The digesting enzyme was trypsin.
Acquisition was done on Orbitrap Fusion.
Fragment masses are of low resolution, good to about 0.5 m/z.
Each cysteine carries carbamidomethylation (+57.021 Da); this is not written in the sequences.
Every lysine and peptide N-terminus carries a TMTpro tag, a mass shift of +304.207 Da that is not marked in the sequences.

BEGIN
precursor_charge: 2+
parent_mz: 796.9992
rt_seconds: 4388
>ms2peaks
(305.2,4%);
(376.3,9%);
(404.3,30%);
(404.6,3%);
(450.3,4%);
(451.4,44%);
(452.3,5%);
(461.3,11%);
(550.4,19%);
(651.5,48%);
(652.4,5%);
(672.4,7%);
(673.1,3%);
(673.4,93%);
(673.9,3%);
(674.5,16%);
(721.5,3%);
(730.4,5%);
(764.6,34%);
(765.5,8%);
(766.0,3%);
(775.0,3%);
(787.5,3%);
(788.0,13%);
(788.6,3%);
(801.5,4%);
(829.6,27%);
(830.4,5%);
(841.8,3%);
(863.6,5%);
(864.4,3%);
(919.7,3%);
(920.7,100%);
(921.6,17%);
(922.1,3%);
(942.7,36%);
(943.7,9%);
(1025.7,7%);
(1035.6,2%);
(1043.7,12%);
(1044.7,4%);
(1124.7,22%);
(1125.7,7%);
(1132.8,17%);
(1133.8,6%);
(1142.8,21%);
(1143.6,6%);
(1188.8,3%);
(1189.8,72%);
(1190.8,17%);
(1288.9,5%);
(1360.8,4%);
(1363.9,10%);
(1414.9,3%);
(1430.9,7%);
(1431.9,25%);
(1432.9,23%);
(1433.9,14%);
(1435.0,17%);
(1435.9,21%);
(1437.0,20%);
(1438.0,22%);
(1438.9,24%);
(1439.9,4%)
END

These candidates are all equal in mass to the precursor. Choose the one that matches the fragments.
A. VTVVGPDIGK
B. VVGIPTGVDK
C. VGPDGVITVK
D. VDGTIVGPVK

VGPDGVITVK, candidate C. Match counts for b and y ions: 4 for A, 6 for B, 17 for C and 6 for D.

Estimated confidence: very strong
Fragment assignments:
- 376.3: a1
- 404.3: b1
- 451.4: y1
- 452.3: y1 M+1
- 461.3: b2
- 550.4: y2
- 651.5: y3
- 652.4: y3 M+1
- 673.4: b4
- 730.4: b5
- 764.6: y4
- 765.5: y4 M+1
- 788.0: precursor-H2O²⁺
- 801.5: a6
- 829.6: b6
- 830.4: b6 M+1
- 863.6: y5
- 864.4: y5 M+1
- 920.7: y6
- 921.6: y6 M+1
- 942.7: b7
- 943.7: b7 M+1
- 1025.7: b8-H2O
- 1035.6: y7
- 1043.7: b8
- 1044.7: b8 M+1
- 1124.7: b9-H2O
- 1125.7: b9-H2O M+1
- 1132.8: y8
- 1133.8: y8 M+1
- 1142.8: b9
- 1143.6: b9 M+1
- 1189.8: y9
- 1190.8: y9 M+1